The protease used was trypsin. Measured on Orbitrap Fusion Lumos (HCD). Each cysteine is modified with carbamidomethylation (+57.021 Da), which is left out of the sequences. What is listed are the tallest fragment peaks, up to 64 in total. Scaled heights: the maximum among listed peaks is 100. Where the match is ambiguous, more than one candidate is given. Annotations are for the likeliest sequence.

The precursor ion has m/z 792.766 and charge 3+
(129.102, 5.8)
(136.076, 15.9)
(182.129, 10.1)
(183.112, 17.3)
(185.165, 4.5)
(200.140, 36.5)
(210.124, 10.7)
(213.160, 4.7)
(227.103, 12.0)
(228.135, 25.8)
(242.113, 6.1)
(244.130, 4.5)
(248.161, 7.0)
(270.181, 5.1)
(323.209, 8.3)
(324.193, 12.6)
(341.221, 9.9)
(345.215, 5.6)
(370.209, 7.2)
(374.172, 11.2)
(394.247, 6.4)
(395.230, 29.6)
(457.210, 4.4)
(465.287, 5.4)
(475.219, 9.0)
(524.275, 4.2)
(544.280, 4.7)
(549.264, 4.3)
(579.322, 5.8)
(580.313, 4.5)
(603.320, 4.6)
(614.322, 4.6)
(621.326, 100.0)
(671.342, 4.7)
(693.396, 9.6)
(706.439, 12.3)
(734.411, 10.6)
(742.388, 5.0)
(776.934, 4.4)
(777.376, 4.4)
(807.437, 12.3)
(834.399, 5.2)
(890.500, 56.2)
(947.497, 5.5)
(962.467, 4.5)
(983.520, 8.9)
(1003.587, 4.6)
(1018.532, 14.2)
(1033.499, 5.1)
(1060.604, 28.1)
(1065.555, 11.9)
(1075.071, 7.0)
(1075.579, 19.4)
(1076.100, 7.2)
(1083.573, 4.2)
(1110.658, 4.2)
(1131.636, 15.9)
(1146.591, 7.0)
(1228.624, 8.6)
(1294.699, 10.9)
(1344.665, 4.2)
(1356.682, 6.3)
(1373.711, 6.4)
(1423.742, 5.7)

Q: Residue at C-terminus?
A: Lysine (K)

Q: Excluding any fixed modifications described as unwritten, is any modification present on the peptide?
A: Nope.

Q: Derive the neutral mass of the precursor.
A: The calculation (m/z − 1.00728) × 3 returns 2375.276 Da.

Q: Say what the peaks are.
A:
- y2 +TK, 248.161
- y3 +F, 395.230
- y4 +E, 524.275
- y5 +P, 621.326
- y6 +L, 734.411
- y8 +VG, 890.500
- y9 +I, 1003.587
- y10 +G, 1060.604
- y11 +A, 1131.636
- y12 +Y, 1294.699
- y13 +E, 1423.742
- y17²⁺, 947.497
- y19²⁺ +AA, 1018.532
- y20²⁺ +I, 1075.071
- b2 +QV, 228.135
- b3 +I, 341.221
- b13, 1373.711
- y1-H2O, 129.102
- y5-H2O, 603.320
- b2-H2O, 210.124
- b3-H2O, 323.209
- b3-NH3, 324.193
- b4-H2O, 394.247
- b5-H2O, 465.287
- b6-H2O, 579.322
- b6-NH3, 580.313
- b7-NH3, 693.396
- b8-H2O, 807.437
- b10-NH3, 1065.555
- b11-NH3, 1228.624
- b11-H2O²⁺, 614.322
- b13-NH3, 1356.682
- a2, 200.140
- int. VI-CO, 185.165
- int. VI, 213.160
- int. PE, 227.103
- int. DK, 244.130
- int. GIV, 270.181
- int. IAAN, 370.209
- int. PEF, 374.172
- int. PEFT, 475.219
- immonium Y, 136.076

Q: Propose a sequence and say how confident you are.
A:
  QVIAANLDKEYAGIVGLPEFTK | confident, 99%

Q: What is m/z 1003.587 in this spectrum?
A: Peak m/z 1003.587 -> y9: the last 9 residues (IVGLPEFTK), charge 1+.

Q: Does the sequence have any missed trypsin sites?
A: The missed-cleavage count is 1, with no cut after K9.